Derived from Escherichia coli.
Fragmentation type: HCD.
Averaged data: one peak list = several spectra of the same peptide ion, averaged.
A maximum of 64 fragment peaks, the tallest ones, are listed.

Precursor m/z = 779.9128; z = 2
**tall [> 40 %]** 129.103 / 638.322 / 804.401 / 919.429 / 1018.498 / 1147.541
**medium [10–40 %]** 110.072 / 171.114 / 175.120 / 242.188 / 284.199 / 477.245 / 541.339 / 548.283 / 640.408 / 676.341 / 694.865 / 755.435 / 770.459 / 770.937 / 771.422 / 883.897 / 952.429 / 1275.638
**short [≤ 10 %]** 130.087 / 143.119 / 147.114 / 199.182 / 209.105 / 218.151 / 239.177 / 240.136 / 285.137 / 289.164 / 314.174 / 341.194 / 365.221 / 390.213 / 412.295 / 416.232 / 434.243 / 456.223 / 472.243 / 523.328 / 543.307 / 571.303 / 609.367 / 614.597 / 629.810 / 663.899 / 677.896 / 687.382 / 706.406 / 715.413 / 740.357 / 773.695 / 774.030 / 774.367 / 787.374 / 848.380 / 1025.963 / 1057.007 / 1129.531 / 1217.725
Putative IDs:
1. GLIKEVDQQASTGGR	0.99
Elemental formula: C64H111N21O24
Theoretical neutral mass: 1557.8111 Da
Explained intensity: 58%
Protein's organism: Escherichia coli
Residues the ladder does not order: G1-L2
Fragment annotation:
175.120 y1+ +R
289.164 y3+ +GG
390.213 y4+ +T
477.245 y5+ +S
548.283 y6+ +A
676.341 y7+ +Q
804.401 y8+ +Q
919.429 y9+ +D
1018.498 y10+ +V
1147.541 y11+ +E
1275.638 y12+ +K
638.322 y12++
694.865 y13++ +I
171.114 b2+ +GL
284.199 b3+ +I
412.295 b4+ +K
541.339 b5+ +E
640.408 b6+ +V
755.435 b7+ +D
787.374 y8-NH3+
1129.531 y11-H2O+
629.810 y12-NH3++
523.328 b5-H2O+
143.119 a2+
242.188 internal IK
472.243 internal KEVD